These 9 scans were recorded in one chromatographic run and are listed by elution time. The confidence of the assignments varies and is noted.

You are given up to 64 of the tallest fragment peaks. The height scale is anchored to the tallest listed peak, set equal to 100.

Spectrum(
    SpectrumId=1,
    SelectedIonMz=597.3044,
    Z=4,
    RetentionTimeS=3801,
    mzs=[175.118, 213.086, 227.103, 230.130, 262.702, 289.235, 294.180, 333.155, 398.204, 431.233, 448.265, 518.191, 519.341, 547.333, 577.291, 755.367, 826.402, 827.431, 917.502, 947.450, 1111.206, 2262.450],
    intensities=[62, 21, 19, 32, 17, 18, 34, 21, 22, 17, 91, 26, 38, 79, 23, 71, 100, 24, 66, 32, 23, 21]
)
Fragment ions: y2 (294.180), y6 (755.367), y7 (826.402), b3 (448.265), b4 (547.333), b3-17 (431.233), a4 (519.341), PD internal (213.086), PE internal (227.103), AFN internal (333.155), PDGK internal (398.204)
Call: RYKVPDGKPENQFAFNAEFK isolated at M+1, probability 75%; else RYKVPDGKPEN(+0.98)QFAFNAEFK, probability 10%; else none of these, probability 15%
Protein: inorganic diphosphatase (PPA1, A0ABI7YW96) | Protein positions: 192-211

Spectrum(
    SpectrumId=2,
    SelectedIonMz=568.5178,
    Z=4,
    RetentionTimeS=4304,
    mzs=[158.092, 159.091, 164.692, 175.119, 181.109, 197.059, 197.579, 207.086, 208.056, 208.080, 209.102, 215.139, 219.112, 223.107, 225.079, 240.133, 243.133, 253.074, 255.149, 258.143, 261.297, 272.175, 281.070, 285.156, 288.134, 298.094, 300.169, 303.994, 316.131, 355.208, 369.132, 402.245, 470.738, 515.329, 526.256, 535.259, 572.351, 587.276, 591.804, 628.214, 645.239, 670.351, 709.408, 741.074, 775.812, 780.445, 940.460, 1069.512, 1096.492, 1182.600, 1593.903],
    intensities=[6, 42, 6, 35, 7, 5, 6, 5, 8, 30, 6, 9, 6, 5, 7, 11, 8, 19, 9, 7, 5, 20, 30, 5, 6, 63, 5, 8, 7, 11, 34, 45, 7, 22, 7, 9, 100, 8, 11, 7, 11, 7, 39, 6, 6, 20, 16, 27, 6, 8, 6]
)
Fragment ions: y1 (175.119), y4 (402.245), y5 (515.329), y6 (572.351), y7 (709.408), y7^2 (355.208), y8 (780.445), y9^2 (470.738), y10 (1069.512), y10^2 (535.259), y11 (1182.600), y11^2 (591.804), b2 (298.094), b3 (369.132), b5 (645.239), y1-17 (158.092), y10-18^2 (526.256), HA-28 internal (181.109), HA internal (209.102), IE-28 internal (215.139), AF internal (219.112), EK-18 internal (240.133), IE internal (243.133), EK internal (258.143), WI-28 internal (272.175), GIGG internal (285.156), EW-28 internal (288.134), WI internal (300.169), EW internal (316.131), Imm-W (159.091)
Call: C(+57.02)HAFEKEWIEC(+57.02)AHGIGGIR isolated at M+1, probability 99%
Protein: NADH dehydrogenase [ubiquinone] iron-sulfur protein 5 (NDUFS5, A0ABI8AEE7) | Protein positions: 105-123

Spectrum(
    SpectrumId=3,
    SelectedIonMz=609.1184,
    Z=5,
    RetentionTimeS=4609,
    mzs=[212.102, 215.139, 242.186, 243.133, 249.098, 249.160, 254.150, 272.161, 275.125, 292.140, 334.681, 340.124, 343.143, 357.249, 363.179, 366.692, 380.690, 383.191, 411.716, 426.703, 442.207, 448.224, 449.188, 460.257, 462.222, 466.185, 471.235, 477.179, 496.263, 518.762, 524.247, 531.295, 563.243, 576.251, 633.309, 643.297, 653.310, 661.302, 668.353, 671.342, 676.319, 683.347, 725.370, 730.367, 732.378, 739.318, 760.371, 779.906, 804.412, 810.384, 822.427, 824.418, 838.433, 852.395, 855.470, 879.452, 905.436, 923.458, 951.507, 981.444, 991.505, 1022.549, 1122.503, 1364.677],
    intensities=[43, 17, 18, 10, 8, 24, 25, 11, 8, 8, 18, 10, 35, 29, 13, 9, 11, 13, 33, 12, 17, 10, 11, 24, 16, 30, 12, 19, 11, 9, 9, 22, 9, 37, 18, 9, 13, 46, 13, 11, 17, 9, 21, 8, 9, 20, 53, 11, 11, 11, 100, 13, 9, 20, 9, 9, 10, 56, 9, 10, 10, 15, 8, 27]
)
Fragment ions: y3 (357.249), y4 (460.257), y5 (531.295), y6 (668.353), y6^2 (334.681), y7 (725.370), y8 (822.427), y8^2 (411.716), y10 (1022.549), y13 (1364.677), b3 (272.161), b5 (524.247), b6 (661.302), b7 (760.371), b7^2 (380.690), b8^2 (462.222), b9^2 (518.762), y2-18 (242.186), b3-18 (254.150), b6-18 (643.297), b12-18^2 (653.310), a6 (633.309), a7 (732.378), PN internal (212.102), TL internal (215.139), LE internal (243.133), HH internal (275.125), PGH internal (292.140), SDH internal (340.124), PNM internal (343.143), PGHA internal (363.179), PNMV internal (442.207), PGHAC internal (466.185), KPNM internal (471.235)
Call: ALSDHHVYLEGTLLKPNMVTPGHACPIK, probability 99%
Protein: Fructose-bisphosphate aldolase (ALDOC, A0ABI7ZFD5) | Protein positions: 188-215

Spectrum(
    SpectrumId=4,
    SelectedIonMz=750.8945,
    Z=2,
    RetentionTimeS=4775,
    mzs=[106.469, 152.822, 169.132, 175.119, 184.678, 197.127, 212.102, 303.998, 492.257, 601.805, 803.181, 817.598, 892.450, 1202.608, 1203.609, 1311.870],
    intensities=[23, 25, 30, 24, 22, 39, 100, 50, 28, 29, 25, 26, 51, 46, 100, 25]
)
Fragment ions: y1 (175.119), y4 (492.257), y8 (892.450), y11 (1203.609), b2 (197.127), a2 (169.132)
Call: VPTPDVSVVDLTCR, probability 90%
Protein: Glyceraldehyde-3-phosphate dehydrogenase (GAPDHS, A0ABI7YHX5) | Protein positions: 304-317

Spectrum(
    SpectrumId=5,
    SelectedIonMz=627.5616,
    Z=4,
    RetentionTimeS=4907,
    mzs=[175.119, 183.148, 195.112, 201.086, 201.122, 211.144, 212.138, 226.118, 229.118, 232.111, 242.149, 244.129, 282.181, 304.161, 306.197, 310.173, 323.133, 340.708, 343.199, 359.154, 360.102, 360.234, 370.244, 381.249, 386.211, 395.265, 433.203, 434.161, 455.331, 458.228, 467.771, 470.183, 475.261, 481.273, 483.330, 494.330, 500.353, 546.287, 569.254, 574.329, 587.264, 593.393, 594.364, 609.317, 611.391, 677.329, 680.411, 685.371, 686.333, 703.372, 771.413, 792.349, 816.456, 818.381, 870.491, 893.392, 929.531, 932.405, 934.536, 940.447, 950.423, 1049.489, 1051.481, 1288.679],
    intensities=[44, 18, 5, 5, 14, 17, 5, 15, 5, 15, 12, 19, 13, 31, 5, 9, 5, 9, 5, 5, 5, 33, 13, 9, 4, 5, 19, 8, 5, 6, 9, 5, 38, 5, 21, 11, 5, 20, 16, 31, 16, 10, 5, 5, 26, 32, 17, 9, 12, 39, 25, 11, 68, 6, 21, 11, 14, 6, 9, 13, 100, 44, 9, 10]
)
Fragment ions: y1 (175.119), y2 (304.161), y3 (433.203), y4 (546.287), y5 (677.329), y6 (792.349), y7 (893.392), y8 (950.423), y9 (1049.489), y14^2 (818.381), b3 (370.244), b4 (483.330), b5 (611.391), b5^2 (306.197), b6 (771.413), b6^2 (386.211), b7 (870.491), y8-18 (932.405), b5-17 (594.364), a4 (455.331), VE-28 internal (201.122), VE internal (229.118), LQ internal (242.149), DK internal (244.129), DKV internal (343.199), DDK internal (359.154), EDD internal (360.102)
Call: KLQIQC(+57.02)VVEDDKVGTDMLEER isolated at M+2, probability 99%
Protein: Elongation factor 1-beta (EEF1B2, A0ABI7ZC41) | Protein positions: 186-206

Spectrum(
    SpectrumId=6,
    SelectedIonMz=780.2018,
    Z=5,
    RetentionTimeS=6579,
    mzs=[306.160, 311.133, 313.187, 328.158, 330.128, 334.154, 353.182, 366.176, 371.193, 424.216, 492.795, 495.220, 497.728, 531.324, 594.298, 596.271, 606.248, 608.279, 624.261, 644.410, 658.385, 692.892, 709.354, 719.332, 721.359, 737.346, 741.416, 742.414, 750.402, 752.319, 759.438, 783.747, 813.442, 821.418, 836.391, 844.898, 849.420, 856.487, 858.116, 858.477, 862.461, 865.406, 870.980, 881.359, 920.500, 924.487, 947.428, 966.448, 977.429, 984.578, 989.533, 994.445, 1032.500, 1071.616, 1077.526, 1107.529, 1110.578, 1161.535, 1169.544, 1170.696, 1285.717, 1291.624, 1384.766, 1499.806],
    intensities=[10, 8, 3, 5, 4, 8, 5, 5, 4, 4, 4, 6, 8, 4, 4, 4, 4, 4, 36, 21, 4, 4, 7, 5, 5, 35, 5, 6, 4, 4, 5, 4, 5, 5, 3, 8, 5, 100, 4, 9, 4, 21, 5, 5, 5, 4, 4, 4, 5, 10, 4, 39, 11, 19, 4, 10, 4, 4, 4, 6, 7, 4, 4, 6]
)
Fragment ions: y5 (531.324), y6 (644.410), y7 (759.438), y8 (856.487), y9 (984.578), y9^2 (492.795), y10 (1071.616), y11 (1170.696), y12 (1285.717), y13 (1384.766), y13^2 (692.892), y14 (1499.806), y14^2 (750.402), y16^2 (870.980), y17^2 (920.500), y20^2 (1110.578), b3 (366.176), b4 (495.220), b5 (624.261), b6 (737.346), b7 (865.406), b8 (994.445), b8^2 (497.728), b9 (1107.529), y7-18 (741.416), y7-17 (742.414), y16-17^2 (862.461), b5-18 (606.248), b6-18 (719.332), b8-17 (977.429), a5 (596.271), a6 (709.354), a8 (966.448), LQA internal (313.187), QAQ internal (328.158), DVD internal (330.128), EIQ-18 internal (353.182), EIQ internal (371.193)
Call: LHDEEIQELQAQIQDQHVQIDVDVSKPDLTAALR isolated at M+2, probability 80%; else LHDEEIQELQAQ(+0.98)IQDQHVQIDVDVSKPDLTAALR isolated at M+1, probability 5%; else LHDEEIQELQAQIQ(+0.98)DQHVQIDVDVSKPDLTAALR isolated at M+1, probability 5%; else LHDEEIQELQ(+0.98)AQIQDQHVQIDVDVSKPDLTAALR isolated at M+1, probability 5%
Protein: Vimentin (VIM, A0ABI7YXG4) | Protein positions: 237-270

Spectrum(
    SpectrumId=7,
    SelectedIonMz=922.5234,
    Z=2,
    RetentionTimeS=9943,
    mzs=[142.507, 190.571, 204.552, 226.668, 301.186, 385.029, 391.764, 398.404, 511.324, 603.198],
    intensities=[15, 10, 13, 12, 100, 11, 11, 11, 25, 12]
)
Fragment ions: y3 (301.186), y5 (511.324)
Call: LEQFVSILMASIPLPGK isolated at M+1, probability 60%; else none of these, probability 40%

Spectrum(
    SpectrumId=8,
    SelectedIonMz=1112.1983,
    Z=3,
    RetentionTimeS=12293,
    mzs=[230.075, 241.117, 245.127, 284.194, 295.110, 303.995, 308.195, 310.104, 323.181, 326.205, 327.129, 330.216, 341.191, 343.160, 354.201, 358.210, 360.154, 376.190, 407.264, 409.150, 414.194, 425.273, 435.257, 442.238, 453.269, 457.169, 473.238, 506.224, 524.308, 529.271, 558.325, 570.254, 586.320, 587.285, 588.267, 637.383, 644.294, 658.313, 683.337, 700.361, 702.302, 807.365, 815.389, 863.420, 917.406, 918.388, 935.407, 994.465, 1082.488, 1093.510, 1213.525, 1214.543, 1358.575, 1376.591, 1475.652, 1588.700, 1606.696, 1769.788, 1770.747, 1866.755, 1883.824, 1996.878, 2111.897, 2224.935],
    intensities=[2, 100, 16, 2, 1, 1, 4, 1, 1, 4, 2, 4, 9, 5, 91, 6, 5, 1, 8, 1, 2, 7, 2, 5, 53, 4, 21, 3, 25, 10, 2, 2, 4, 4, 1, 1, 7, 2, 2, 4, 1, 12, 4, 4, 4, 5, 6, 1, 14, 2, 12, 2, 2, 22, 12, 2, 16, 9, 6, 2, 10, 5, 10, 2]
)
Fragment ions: y3 (341.191), y4 (442.238), y5 (529.271), y6 (644.294), y7 (807.365), y8 (935.407), y9 (1082.488), y10 (1213.525), y11 (1376.591), y12 (1475.652), y13 (1606.696), y14 (1769.788), y15 (1883.824), y16 (1996.878), y17 (2111.897), y25^3 (994.465), b2 (241.117), b3 (354.201), b4 (453.269), b5 (524.308), b6 (637.383), y3-18 (323.181), y8-18 (917.406), y8-17 (918.388), y11-18 (1358.575), y13-18 (1588.700), y15-17 (1866.755), b4-18 (435.257), a3 (326.205), a4 (425.273), ND internal (230.075), PF internal (245.127), IVA internal (284.194), YM internal (295.110), NDP internal (327.129), IND internal (343.160), PFI internal (358.210), DPF internal (360.154), NYM internal (409.150), AIND internal (414.194), DPFI internal (473.238), DLNY internal (506.224), PFIDL internal (586.320), PFIDLN internal (700.361)
Call: (+26.02)-VDIVAINDPFIDLNYMVYMFQYDSTHGK, probability 90%

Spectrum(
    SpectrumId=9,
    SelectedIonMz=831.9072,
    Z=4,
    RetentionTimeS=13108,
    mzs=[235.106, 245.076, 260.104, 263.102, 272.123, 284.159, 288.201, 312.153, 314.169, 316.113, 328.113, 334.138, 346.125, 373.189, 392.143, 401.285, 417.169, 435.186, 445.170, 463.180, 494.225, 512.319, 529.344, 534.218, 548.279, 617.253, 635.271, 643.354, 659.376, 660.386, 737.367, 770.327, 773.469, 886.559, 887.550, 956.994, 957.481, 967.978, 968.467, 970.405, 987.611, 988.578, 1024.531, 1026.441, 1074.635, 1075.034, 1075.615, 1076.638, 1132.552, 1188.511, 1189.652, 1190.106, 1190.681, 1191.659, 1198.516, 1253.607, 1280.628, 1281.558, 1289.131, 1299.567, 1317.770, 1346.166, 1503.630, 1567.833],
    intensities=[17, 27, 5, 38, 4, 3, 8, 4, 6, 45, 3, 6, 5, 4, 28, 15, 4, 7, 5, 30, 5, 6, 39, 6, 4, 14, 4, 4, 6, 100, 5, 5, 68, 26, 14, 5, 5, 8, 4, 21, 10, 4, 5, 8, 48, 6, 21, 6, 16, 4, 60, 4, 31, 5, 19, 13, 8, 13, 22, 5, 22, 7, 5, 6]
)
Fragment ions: y2 (288.201), y3 (401.285), y4 (529.344), y5 (660.386), y6 (773.469), y7 (886.559), y8 (987.611), y9 (1074.635), y10 (1189.652), y11 (1317.770), y11^2 (659.376), y13 (1567.833), y16^2 (967.978), y17^2 (1024.531), y18^2 (1075.034), y19^2 (1132.552), y21^2 (1253.607), y22^2 (1289.131), b4 (435.186), b6 (635.271), y4-17 (512.319), y5-17 (643.354), y22-17^2 (1280.628), b4-18 (417.169), b6-18 (617.253), FD-28 internal (235.106), DE internal (245.076), MQ internal (260.104), FD internal (263.102), EAI internal (314.169), DEA internal (316.113), AFD internal (334.138), IMQ internal (373.189), FDE internal (392.143), AFDE internal (463.180), SYKD internal (494.225)
Call: TAFDEAIAELDTLSEESYKDSTLIMQLLR, carrying a sodium ion in place of a proton (+21.982 Da) at an undetermined site, probability 90%
Protein: 14-3-3 domain-containing protein (YWHAZ, A0ABI7YZZ8) | Protein positions: 203-231

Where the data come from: This sample is of Felis catus origin. The sample: material: brain tissue; health: healthy. Peptides were produced with trypsin as the protease. Mass spectrometer Q Exactive HF, fragmentation HCD.